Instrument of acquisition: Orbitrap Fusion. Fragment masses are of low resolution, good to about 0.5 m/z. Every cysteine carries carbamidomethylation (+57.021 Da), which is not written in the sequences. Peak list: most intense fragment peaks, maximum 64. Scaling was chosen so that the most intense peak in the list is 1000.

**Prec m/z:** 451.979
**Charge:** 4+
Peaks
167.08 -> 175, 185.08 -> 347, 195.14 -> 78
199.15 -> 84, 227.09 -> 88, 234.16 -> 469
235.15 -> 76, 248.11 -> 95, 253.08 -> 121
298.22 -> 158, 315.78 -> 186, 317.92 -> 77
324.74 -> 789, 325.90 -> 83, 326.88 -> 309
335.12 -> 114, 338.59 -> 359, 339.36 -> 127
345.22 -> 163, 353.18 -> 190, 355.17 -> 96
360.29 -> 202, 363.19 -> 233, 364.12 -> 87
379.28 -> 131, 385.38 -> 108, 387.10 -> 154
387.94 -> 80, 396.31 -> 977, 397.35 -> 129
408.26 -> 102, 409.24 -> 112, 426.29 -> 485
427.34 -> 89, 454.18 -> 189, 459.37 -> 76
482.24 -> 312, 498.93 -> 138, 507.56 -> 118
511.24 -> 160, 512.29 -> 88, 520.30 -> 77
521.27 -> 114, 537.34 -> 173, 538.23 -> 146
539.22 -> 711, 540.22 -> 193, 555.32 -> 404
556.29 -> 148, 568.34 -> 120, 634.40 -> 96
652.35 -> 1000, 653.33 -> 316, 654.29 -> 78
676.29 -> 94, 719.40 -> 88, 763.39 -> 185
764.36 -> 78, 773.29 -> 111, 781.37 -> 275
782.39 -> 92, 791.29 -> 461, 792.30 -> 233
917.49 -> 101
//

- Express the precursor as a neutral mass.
  Neutral mass = 4 × (m/z − 1.00728) = 1803.887 Da.

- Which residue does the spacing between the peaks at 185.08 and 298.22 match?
  The observed gap, 113.14, agrees with the residue mass of leucine or isoleucine (L/I), 113.08.

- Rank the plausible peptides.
  R(+10)GEEGHDPK(+8)EPEQLR(+10), 0.99

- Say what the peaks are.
  m/z 167.08: y1-H2O+
m/z 185.08: y1+
m/z 298.22: y2+
m/z 326.88: y5++
m/z 335.12: b3-H2O+
m/z 338.59: b6++
m/z 353.18: b3+
m/z 396.31: b7++
m/z 408.26: y3-H2O+
m/z 409.24: y3-NH3+
m/z 426.29: y3+
m/z 427.34: y3+ isotope
m/z 454.18: a4+
m/z 459.37: y7++
m/z 482.24: b4+
m/z 511.24: a5+
m/z 521.27: b5-H2O+
m/z 537.34: y4-H2O+
m/z 539.22: b5+
m/z 540.22: b5+ isotope
m/z 555.32: y4+
m/z 556.29: y4+ isotope
m/z 568.34: b10-H2O++
m/z 652.35: y5+
m/z 653.33: y5+ isotope
m/z 676.29: b6+
m/z 763.39: y6-H2O+
m/z 773.29: b7-H2O+
m/z 781.37: y6+
m/z 782.39: y6+ isotope
m/z 791.29: b7+ or y13++
m/z 917.49: y7+